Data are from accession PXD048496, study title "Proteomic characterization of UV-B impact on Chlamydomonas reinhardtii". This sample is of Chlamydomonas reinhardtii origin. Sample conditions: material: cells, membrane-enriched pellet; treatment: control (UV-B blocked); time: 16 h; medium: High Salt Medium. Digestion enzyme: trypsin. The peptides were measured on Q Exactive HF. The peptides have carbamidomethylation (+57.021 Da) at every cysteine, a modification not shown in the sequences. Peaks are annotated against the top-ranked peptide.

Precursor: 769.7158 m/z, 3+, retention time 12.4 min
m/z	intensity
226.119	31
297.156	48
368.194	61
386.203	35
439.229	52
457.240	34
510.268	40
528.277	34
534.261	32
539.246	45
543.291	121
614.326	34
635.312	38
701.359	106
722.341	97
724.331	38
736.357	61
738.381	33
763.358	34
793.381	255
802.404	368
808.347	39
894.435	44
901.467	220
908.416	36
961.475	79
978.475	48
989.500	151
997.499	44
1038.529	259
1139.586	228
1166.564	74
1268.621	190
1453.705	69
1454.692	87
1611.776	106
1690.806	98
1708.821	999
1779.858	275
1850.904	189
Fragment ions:
543.291 → y5
614.326 → y6 +A
701.359 → y7 +S
802.404 → y8 +T
901.467 → y9 +V
1038.529 → y10 +H
1139.586 → y11 +T
1268.621 → y12 +E
1453.705 → y14 +GQ
1611.776 → y16 +SA
1708.821 → y17 +P
1779.858 → y18 +A
1850.904 → y19 +A
961.475 → y20(2+) +A
386.203 → b5
457.240 → b6 +A
528.277 → b7 +A
1690.806 → y17-18
226.119 → b3-18
297.156 → b4-18
368.194 → b5-18
439.229 → b6-18
510.268 → b7-18
ID: AATAAAAAPSAGQETHVTSAPAAER (almost certain)
PTMs: none
Molecular formula: C95H155N31O36
Precursor mass error: +0.2 ppm
Share of listed intensity explained: 76%
Cleavages seen: 14 of 24
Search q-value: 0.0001
Protein: SPX domain-containing protein (CHLRE_07g325950v5, A0A2K3DJJ4)
Organism: Chlamydomonas reinhardtii
Observed mass: 2306.126 Da